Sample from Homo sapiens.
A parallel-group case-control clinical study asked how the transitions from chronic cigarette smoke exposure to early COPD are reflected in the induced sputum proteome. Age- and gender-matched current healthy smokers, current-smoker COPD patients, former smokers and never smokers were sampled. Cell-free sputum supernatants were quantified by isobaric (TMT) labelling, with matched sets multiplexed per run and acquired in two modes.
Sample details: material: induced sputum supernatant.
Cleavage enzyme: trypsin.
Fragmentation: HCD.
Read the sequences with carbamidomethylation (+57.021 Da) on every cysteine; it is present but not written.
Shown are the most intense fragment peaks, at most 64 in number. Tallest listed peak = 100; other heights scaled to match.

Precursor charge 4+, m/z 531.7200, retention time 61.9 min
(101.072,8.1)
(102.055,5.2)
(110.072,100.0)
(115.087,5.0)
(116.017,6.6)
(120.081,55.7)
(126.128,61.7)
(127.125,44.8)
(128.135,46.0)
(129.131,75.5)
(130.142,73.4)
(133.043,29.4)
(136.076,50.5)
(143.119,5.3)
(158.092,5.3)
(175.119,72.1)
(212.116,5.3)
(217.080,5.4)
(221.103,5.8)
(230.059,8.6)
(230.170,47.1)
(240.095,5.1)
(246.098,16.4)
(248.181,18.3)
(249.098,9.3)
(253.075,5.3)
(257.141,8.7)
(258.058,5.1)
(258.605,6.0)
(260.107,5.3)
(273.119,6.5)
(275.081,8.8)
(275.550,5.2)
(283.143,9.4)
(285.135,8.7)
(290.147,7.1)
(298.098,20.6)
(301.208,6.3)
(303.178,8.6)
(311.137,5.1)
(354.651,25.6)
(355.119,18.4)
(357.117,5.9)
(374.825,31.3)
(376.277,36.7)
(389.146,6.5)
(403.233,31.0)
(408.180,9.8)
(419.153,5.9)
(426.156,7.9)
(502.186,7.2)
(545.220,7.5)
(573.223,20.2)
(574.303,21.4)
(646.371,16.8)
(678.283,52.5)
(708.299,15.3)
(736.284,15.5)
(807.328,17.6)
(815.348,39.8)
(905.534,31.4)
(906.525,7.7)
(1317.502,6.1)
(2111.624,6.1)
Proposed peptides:
  AGCHFYAVCNQHCDIDR with an M+1 precursor, uncertain, 55%
  AGCHFYAVCN(+0.98)QHCDIDR, outside chance, 20%
  AGCHFYAVCNQ(+0.98)HCDIDR, outside chance, 10%
Protein match: Mucin-5B (MUC5B, Q9HC84)
Precursor neutral mass: 2122.851 Da (M+1 peak)
Peak annotations (best match): 110.07 imm H, 175.12 y1, 120.08 imm F, 678.28 y5, 136.08 imm Y, 815.35 y6, 403.23 y3, 133.04 imm C(cam), 573.22 b5, 355.12 internal GCH, 807.33 b7, 736.28 b6, 708.30 p+++, 408.18 y6++, 101.07 a2, 426.16 b4, 502.19 internal GCHF, 290.15 y2, 273.12 y2-NH3, 158.09 y1-NH3